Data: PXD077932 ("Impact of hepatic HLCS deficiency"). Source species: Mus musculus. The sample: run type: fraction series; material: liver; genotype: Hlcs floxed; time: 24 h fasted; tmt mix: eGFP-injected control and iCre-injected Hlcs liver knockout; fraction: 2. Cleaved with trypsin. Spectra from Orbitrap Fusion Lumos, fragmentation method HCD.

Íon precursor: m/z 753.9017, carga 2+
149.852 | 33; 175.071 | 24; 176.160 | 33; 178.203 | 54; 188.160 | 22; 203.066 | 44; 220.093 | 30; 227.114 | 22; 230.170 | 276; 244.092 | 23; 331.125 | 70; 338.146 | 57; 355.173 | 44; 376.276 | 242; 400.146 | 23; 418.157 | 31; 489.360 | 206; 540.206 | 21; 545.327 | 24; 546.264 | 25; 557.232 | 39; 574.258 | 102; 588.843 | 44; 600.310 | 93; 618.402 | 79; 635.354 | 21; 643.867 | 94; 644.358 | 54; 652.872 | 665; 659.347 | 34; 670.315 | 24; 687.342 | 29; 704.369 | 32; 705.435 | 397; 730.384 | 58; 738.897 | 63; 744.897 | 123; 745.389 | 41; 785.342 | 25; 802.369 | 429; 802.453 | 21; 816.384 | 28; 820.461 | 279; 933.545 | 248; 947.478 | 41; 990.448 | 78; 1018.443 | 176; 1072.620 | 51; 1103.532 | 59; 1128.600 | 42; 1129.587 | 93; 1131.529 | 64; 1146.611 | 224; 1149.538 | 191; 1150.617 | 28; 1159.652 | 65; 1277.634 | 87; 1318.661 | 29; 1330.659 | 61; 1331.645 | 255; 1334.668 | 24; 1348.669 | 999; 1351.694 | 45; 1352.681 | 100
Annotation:
376.276 y1
489.360 y2
618.402 y3
705.435 y4
820.461 y5
933.545 y6
545.327 y7^2
588.843 y8^2
652.872 y9^2
203.066 b2
331.125 b3
418.157 b4
574.258 b5
687.342 b6
802.369 b7
1018.443 b9
1131.529 b10
802.453 y5-18
1072.620 y7-17
1159.652 y8-17
643.867 y9-18^2
644.358 y9-17^2
400.146 b4-18
557.232 b5-17
670.315 b6-17
785.342 b7-17
175.071 a2
546.264 a5
659.347 a6
990.448 a9
1103.532 a10
744.897 p-18^2
745.389 p-17^2
244.092 int DQ
230.170 whole tag
Rank 1: SDQSRLDSELK(+229.16)
Probability: 99%
Formula: C59[13C]4H108N17[15N]O24
Calculated monoisotopic mass: 1505.7888 Da
Error: +0.0 ppm
Share of listed intensity explained: 60%
Backbone bonds with an ion: 9 of 10
Neutral mass: 1505.789 Da